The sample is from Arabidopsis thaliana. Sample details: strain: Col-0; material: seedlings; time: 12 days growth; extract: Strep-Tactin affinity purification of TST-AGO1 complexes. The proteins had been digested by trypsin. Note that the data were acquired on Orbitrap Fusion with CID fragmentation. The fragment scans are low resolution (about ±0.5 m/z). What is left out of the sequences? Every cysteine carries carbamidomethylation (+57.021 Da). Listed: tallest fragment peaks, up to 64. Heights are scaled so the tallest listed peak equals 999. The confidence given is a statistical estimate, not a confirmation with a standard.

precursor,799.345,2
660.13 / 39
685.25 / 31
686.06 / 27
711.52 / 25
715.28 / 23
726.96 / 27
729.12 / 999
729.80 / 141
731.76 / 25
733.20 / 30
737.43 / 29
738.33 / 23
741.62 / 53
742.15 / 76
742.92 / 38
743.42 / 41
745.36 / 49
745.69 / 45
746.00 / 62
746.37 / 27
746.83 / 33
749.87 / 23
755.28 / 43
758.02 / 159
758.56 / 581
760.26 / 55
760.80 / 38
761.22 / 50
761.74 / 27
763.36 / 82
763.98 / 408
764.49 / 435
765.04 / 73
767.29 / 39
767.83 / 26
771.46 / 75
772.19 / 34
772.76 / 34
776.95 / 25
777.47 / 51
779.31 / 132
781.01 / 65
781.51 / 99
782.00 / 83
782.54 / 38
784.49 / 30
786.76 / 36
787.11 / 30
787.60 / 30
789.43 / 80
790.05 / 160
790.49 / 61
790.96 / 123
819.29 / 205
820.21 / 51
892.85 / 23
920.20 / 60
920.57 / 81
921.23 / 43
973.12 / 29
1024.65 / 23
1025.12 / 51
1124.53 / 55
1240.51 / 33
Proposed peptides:
* DGSVDGFTPM[+15.9949]GVDER	90%
PTMs: oxidation on M10 | Formula: C65H100N18O27S | Share of listed intensity explained: 9% | Observed mass: 1596.675 Da | Order not shown by the fragments: D1-D5, G6-F7, P9-R15
Fragment annotation: {"b8": 779.31, "y7": 819.29, "y7 M+1": 820.21, "y8": 920.57, "y10": 1124.53}